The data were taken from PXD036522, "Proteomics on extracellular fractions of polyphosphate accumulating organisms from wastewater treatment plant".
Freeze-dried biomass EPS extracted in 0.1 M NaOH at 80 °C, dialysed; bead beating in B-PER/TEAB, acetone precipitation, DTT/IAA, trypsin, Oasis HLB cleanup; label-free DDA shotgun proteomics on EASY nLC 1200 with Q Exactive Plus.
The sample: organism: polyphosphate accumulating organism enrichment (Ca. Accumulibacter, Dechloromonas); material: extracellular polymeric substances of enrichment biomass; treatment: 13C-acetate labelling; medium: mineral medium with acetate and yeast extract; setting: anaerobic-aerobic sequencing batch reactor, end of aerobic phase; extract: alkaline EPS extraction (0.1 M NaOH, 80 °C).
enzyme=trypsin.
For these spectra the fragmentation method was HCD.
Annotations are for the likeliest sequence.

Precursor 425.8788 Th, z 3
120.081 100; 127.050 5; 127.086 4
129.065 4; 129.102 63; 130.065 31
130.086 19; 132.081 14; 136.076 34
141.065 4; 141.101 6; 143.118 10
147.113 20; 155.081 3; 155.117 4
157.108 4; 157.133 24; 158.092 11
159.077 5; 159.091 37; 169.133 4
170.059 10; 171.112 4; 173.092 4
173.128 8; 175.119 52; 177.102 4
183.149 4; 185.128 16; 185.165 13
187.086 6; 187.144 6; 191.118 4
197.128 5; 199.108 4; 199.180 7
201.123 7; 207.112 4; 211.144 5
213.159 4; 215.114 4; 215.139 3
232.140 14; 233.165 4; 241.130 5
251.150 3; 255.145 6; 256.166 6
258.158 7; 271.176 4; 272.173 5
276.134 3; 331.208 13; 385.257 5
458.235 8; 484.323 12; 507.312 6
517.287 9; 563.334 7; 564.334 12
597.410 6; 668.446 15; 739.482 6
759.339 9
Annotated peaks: 175.12 y1 +R; 232.14 y2 +G; 331.21 y3 +V; 517.29 y4 +W; 258.16 b2 +TR; 458.24 b4 +AE; 759.34 b6 +WD; 157.11 y1-H2O; 158.09 y1-NH3; 215.11 y2-NH3; 241.13 b2-NH3; 159.09 immonium W
Hits:
1) TRAEWDWVGR: 0.99
Modified residues: none; Share of listed intensity explained: 23%; Backbone bonds with an ion: 6 of 9; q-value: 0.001; Order not fixed by the main ion series: T1-R2, A3-E4, W5-D6